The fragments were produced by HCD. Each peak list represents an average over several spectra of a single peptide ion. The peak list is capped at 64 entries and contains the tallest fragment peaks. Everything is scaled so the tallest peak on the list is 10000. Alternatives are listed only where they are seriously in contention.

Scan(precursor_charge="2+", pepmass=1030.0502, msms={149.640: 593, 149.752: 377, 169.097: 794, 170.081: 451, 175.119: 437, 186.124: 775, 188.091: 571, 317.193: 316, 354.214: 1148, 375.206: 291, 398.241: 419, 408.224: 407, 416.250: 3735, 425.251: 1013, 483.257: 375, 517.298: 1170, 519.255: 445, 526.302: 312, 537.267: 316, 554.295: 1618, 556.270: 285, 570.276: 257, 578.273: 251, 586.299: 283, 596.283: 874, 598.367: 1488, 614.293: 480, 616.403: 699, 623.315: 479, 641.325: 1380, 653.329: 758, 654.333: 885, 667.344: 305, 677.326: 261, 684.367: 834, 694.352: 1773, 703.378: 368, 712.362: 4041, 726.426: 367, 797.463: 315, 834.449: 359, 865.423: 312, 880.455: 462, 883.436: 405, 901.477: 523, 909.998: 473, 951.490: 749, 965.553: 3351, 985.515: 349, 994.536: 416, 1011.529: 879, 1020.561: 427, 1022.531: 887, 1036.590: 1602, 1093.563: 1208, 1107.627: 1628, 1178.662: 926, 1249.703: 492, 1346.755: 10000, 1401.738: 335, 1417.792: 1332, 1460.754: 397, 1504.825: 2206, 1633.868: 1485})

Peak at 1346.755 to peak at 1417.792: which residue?
The observed gap, 71.037, agrees with the residue mass of alanine (A), 71.037.

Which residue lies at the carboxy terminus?
Arginine, symbol R.

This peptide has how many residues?
22 amino acid residues.

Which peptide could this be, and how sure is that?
{"APAK[Carboxymethyl]ESAPAAAAPAAQPALAAR": 0.99}

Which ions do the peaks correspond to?
175.119 is y1, 317.193 is y3, 598.367 is y6, 726.426 is y7, 797.463 is y8, 965.553 is y10, 1036.590 is y11, 1107.627 is y12, 1178.662 is y13, 1249.703 is y14, 1346.755 is y15, 1417.792 is y16, 1504.825 is y17, 1633.868 is y18, 994.536 is y21²⁺, 169.097 is b2, 667.344 is b15²⁺, 901.477 is y19-H2O²⁺, 408.224 is b4-H2O, 537.267 is b5-H2O, 623.315 is b14-NH3²⁺

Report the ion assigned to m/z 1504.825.
m/z 1504.825 is due to y17, that is, the last 17 residues (SAPAAAAPAAQPALAAR), charge 1+.

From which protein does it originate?
Dihydrolipoyllysine-residue succinyltransferase component of 2-oxoglutarate dehydrogenase complex (sucB, P0AFG6), residues 153 to 174.